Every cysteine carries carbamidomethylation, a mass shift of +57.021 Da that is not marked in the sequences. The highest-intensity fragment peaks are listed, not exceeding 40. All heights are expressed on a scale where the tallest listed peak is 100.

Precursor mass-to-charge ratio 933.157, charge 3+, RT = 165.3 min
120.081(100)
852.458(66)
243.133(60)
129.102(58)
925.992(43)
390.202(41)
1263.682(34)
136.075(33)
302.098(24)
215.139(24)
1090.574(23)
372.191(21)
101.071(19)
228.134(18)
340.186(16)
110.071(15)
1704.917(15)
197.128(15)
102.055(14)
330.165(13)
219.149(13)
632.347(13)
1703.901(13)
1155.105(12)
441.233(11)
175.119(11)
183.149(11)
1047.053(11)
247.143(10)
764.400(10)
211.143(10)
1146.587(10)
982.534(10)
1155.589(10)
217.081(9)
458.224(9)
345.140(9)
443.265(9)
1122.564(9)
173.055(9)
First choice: ELFVQSEIFPLETPAFAIKEQGFR selected as M+1
Assignment confidence: low
Runners-up: ELFVQ(deam)SEIFPLETPAFAIKEQGFR - very low
Either deamidation, or the instrument picked a heavier isotope.
Source protein: GMP synthase [glutamine-hydrolyzing] (GMPS, P49915) | Protein positions: 47-70 | Species: Homo sapiens
Interpreted peaks under the best match: immonium Q = 101.071, a1 = 102.055, immonium F = 120.081, y1 = 175.119, internal PL-CO = 183.149, internal PL = 211.143, a2 = 215.139, internal SE = 217.081, internal FV-CO = 219.149, internal VQ = 228.134, b2 = 243.133, internal FV = 247.143, internal SEI = 330.165, internal PLE = 340.186, internal QSE = 345.140, b3-H2O = 372.191, b3 = 390.202, internal PLET = 441.233, internal QSEI = 458.224, y11^2 = 632.347, y6 = 764.400, y15^2 = 852.458, y16^2 = 925.992, y17^2 = 982.534, y18^2 = 1047.053, y19^2 = 1090.574, y11 = 1263.682, y15 = 1703.901, y15 isotope = 1704.917

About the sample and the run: Taxon: Homo sapiens. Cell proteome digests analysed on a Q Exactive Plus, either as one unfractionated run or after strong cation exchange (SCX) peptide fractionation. Protein cleavage by trypsin. MS2 fragmentation method: HCD.